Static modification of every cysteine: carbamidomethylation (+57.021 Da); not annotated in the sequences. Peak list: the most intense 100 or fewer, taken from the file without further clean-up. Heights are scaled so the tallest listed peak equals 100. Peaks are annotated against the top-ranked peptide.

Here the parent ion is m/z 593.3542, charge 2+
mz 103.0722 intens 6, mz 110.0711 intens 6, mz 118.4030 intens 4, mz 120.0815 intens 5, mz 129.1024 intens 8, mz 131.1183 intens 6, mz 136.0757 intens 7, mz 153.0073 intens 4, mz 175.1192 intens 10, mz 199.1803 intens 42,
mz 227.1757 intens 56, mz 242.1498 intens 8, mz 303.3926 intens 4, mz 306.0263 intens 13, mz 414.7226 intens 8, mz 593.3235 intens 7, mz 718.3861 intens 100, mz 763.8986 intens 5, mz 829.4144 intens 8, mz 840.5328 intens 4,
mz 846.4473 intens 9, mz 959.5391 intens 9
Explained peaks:
ion	m/z
y(1) +R	175.12
y(6)	718.39
y(7) +Q	846.45
y(8) +L	959.54
b(2) +LL	227.18
y(7)-NH3	829.41
y(7)-H2O 2+	414.72
a(2)	199.18
LQ internal	242.15
immonium Y	136.08
Proposed peptides: {"LLLQPSPYVR": "fairly high"}
Mass error: +1.8 ppm; Cleavages seen: 4 of 9; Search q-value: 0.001; Protein: AP-1 complex subunit gamma-like 2 (AP1G2, O75843); Precursor neutral mass: 1184.694 Da; Order not fixed by the main ion series: P5-V9

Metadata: The sample derives from Homo sapiens. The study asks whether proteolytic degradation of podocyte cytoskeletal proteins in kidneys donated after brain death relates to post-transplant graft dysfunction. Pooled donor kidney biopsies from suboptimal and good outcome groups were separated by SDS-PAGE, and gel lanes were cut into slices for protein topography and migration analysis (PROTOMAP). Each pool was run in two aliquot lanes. Conditions of this sample: run type: fraction series; material: kidney cortex biopsy, pooled; fraction: gel slice 09. Peptides were generated by digestion with trypsin. Spectra were acquired on Q Exactive HF.